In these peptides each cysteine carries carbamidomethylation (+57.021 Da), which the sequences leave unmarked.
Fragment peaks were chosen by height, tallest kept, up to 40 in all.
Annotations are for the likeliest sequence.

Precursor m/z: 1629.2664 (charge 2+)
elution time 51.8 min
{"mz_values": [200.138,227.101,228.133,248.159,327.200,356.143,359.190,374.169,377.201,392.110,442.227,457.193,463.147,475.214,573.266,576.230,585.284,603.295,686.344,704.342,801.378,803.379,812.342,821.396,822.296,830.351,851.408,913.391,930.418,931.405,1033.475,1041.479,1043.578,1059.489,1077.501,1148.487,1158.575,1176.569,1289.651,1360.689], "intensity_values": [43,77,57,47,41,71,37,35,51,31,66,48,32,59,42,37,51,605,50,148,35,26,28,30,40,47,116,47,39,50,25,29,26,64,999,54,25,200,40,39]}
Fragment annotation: a2 (200.14), int PE (227.10), b2 (228.13), y2 (248.16), b3 (327.20), int PEE (356.14), y3-H2O (359.19), int PEF (374.17), y3 (377.20), int DEM(+15.99) (392.11), b4 (442.23), int TPEE (457.19), int DEM(+15.99)A (463.15), int PEFT (475.21), b5 (573.27), y5-H2O (585.28), y5 (603.30), b6 (686.34), y6 (704.34), b7 (801.38), y7 (851.41), b8-NH3 (913.39), b8 (930.42), y9-H2O (1059.49), y9 (1077.50), b10 (1148.49), y10 (1176.57), y11 (1289.65), y12 (1360.69)
Putative IDs:
  NLVDMLDEM(+15.99)AITGVDTYAIVPEFTPEETK (prob. 0.99)
PTMs: oxidation on M9
Monoisotopic mass: 3256.5407 Da
Matched intensity: 90%
Bond coverage: 17 of 28
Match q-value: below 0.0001
Organism: Flavobacterium johnsoniae

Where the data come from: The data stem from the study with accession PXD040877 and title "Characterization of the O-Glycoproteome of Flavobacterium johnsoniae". Sample species: Flavobacterium johnsoniae UW101. Recorded for this sample: strain: UW101; material: soluble fraction; extract: SDS-PAGE gel bands, trypsin digest. For digestion, trypsin was used. Note that the instrument was Orbitrap Fusion Lumos.